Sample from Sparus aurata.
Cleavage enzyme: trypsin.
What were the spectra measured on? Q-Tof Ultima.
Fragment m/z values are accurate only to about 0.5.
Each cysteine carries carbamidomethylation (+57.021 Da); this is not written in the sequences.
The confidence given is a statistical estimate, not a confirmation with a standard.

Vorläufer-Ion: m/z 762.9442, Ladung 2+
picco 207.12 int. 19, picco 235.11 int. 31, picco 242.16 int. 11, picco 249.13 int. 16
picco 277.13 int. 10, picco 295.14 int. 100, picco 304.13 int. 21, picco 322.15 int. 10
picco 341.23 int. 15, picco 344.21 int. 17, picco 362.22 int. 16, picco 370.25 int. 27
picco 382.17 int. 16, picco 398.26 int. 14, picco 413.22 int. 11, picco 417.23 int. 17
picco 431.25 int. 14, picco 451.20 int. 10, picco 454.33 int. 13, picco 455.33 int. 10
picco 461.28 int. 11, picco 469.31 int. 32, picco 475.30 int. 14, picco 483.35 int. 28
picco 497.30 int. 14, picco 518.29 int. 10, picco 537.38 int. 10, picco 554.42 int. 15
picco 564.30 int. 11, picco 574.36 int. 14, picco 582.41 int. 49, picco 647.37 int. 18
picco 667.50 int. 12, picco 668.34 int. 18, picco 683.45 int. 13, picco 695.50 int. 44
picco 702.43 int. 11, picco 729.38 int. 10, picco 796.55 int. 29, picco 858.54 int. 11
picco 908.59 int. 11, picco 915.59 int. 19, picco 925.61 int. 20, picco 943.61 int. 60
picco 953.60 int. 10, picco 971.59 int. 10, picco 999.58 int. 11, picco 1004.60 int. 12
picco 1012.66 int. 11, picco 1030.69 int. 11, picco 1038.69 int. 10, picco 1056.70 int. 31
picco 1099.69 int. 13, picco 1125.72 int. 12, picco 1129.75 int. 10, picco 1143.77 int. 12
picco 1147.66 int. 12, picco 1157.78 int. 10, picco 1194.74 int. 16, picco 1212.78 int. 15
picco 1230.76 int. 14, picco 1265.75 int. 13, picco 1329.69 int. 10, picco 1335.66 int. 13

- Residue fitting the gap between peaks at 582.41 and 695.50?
  Difference 113.09, in line with leucine or isoleucine (L/I) (residue mass 113.08).

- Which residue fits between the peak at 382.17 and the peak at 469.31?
  Observed 87.14, residue mass 87.03, matched to serine (S).

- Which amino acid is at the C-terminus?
  Glutamate (E)

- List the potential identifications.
  LKQIVLTFLSSFE - 0.99

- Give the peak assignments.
  b2 = 242.16 | y2-H2O = 277.13 | y2 = 295.14 | b3 = 370.25 | y3 = 382.17 | y4-H2O = 451.20 | y4 = 469.31 | b4 = 483.35 | a5 = 554.42 | y5-H2O or b5-H2O = 564.30 | b5 = 582.41 | a6 = 667.50 | b6 = 695.50 | y6 = 729.38 | b7 = 796.55 | a8 = 915.59 | b8-H2O = 925.61 | b8 or y8 = 943.61 | b9-H2O = 1038.69 | b9 = 1056.70 | b10-H2O = 1125.72 | b10 = 1143.77 | b11-H2O = 1212.78 | b11 = 1230.76

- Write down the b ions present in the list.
  b2, b3, b4, b5, b6, b7, b9, b10 and b11.

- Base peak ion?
  m/z 295.14 is labelled y2, which refers to the last 2 residues (FE), charge 1+.

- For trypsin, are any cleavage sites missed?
  Yes: after K2 (1 in all).

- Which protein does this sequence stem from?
  ATP synthase subunit alpha (ATP5A1, A0A0F6MX10), residues 539 to 551; it is shared, with other genes numbering 1.